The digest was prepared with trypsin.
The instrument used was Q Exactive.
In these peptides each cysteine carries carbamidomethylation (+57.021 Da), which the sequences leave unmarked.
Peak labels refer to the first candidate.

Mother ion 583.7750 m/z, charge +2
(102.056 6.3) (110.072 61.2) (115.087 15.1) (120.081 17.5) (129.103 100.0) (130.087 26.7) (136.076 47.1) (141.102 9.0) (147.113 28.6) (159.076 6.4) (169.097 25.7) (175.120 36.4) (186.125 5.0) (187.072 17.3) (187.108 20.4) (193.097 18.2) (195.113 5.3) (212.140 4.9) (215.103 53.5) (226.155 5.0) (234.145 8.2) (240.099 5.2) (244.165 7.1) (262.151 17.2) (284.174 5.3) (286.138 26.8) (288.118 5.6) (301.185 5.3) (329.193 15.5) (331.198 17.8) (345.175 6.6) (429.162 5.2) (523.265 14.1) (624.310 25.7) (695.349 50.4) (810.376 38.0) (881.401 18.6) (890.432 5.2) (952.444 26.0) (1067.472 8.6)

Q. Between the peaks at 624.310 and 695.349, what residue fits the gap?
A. The distance between the peaks is 71.039, which fits the residue mass of alanine (A), 71.037.

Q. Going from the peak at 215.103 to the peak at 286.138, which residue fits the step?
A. The gap comes to 71.035. The residue that fits is alanine (A), residue mass 71.037.

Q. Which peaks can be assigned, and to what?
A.
Imm-Y	136.076
int(DA-CO)	159.076
y1	175.120
int(DA)	187.072
a2	187.108
b2	215.103
b3	286.138
int(DAT)	288.118
y4	523.265
y5	624.310
y6	695.349
y7	810.376
y8	881.401
y9	952.444
y10	1067.472

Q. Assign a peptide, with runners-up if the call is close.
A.
* VDAADATYGQR 99%

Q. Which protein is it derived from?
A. Elongation of fatty acids protein (NCU08976, Q7S2Z3), residues 333 to 343.